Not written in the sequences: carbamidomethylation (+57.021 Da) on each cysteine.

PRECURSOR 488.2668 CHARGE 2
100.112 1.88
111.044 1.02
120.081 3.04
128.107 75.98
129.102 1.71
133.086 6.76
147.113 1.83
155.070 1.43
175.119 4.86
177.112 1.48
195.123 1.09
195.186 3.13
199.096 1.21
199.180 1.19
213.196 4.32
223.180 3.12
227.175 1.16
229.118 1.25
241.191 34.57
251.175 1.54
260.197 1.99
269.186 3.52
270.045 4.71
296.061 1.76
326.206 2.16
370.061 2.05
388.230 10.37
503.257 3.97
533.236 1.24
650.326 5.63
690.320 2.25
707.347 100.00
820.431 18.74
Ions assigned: 175.119 is y1; 388.230 is y3; 503.257 is y4; 650.326 is y5; 707.347 is y6; 820.431 is y7; 269.186 is b2; 326.206 is b3; 690.320 is y6-NH3; 251.175 is b2-H2O; 128.107 is a1; 241.191 is a2; 120.081 is immonium F
Putative IDs:
- [+42.0106]-IIGFDNVR	85%
Modifications: acetylation on the N-terminus | Elemental formula: C44H70N12O13 | Calculated monoisotopic mass: 974.5185 Da | Bonds covered: 6 of 7 | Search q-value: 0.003 | Neutral mass: 974.519 Da | Stretches of unproven order: N6-V7

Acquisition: The origin of the sample is Nicotiana benthamiana. Conditions of this sample: material: leaf; extract: streptavidin-enriched biotinylated proteins; treatment: biotin labelling; method: Q Exactive HF, top7; pooled peak list. Enzymatic digestion was performed using trypsin. Peaks come from MaxQuant's processed lists, in which most multiply charged fragments are given as 1+.